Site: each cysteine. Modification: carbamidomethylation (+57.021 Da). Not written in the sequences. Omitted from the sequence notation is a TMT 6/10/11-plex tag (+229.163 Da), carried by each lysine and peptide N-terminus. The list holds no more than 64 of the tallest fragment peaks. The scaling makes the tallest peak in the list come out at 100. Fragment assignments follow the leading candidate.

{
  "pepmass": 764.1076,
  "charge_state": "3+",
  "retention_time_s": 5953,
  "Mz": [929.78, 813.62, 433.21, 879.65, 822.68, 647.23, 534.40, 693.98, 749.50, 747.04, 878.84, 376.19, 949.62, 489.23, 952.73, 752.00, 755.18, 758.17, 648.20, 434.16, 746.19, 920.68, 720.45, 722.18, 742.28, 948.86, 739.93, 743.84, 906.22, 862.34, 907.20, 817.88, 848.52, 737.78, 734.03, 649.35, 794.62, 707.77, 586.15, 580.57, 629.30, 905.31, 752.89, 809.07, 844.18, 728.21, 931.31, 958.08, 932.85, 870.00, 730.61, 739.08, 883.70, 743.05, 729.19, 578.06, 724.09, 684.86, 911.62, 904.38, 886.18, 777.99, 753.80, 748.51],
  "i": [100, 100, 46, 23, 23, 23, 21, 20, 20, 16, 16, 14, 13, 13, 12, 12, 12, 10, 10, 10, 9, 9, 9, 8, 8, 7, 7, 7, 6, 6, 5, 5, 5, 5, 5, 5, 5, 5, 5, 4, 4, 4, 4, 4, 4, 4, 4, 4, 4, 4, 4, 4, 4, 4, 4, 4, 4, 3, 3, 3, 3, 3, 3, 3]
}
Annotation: {"b15²⁺": 929.78, "b13-H2O²⁺": 813.62, "y2": 433.21, "b13²⁺": 822.68, "y4": 647.23, "y3": 534.40, "b10²⁺": 693.98, "b14²⁺": 878.84, "y1": 376.19, "parent-H2O³⁺": 758.17, "y4 13C": 648.20, "y2 13C": 434.16, "y5": 746.19, "b15-H2O²⁺": 920.68, "y7": 904.38}
Putative IDs:
#1 SIVCLEDLQVGTVLTGK: 0.90
Mods: only the fixed ones | Elemental formula: C95[13C]8H178N22[15N]2O31S | Monoisotopic mass: 2289.3020 Da | Share of listed intensity explained: 57% | Backbone bonds with an ion: 6 of 16 | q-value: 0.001 | Observed mass: 2289.301 Da | Residues the ladder does not order: S1-V10, G11-T12

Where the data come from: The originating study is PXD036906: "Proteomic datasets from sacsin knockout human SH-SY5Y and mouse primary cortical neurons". The specimen is from Mus musculus. Digest: trypsin. Fragmentation: CID. Fragment m/z values are accurate only to about 0.5.